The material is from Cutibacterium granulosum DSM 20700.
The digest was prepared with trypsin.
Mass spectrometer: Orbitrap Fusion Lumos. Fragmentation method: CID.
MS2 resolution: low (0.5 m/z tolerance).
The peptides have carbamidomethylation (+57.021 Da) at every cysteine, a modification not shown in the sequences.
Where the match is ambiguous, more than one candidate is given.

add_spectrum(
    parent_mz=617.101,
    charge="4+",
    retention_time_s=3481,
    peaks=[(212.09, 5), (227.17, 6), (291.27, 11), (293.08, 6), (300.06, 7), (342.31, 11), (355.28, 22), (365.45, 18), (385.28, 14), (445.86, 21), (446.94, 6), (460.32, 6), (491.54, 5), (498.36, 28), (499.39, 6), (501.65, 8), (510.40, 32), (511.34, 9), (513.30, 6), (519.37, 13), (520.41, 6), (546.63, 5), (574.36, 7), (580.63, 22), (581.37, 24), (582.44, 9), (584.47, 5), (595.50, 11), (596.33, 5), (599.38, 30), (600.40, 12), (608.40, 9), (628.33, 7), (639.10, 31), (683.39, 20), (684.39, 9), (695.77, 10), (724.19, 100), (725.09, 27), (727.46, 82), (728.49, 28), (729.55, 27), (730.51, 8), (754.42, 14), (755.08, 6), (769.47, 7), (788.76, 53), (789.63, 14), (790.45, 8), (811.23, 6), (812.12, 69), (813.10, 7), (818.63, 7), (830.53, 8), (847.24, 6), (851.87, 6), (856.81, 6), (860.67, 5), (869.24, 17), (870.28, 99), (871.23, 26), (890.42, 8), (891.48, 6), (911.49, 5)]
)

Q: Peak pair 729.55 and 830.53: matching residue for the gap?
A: The spacing of 100.98 matches threonine (T), whose residue mass is 101.05.

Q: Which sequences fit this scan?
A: RVELTQYEGIPHLVTPIITSAK (confidence 0.99)

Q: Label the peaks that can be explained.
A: 365.45 y7++; 385.28 b3+; 445.86 b7++; 498.36 b4+; 499.39 b4+ isotope; 510.40 b8++; 519.37 y5+; 520.41 y5+ isotope; 580.63 y16+++; 581.37 b5-H2O+ or y11-H2O++; 595.50 b10++; 599.38 b5+; 600.40 b5+ isotope; 639.10 y12++; 695.77 y13++; 724.19 y14++; 727.46 b6+; 728.49 b6+ isotope; 729.55 y7+; 730.51 y7+ isotope; 788.76 y15++; 818.63 b14++; 830.53 y8+; 869.24 b15++; 870.28 y16++; 890.42 b7+

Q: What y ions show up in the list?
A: y5, y7, y8, y12, y13, y14, y15 and y16.

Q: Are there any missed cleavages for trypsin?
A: The number of missed sites is 1: after R1.

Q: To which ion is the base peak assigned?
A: m/z 724.19 is labelled y14++, which refers to the last 14 residues (GIPHLVTPIITSAK), charge 2+.

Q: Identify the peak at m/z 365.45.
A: m/z 365.45: y7++, the last 7 residues (PIITSAK), charge 2+.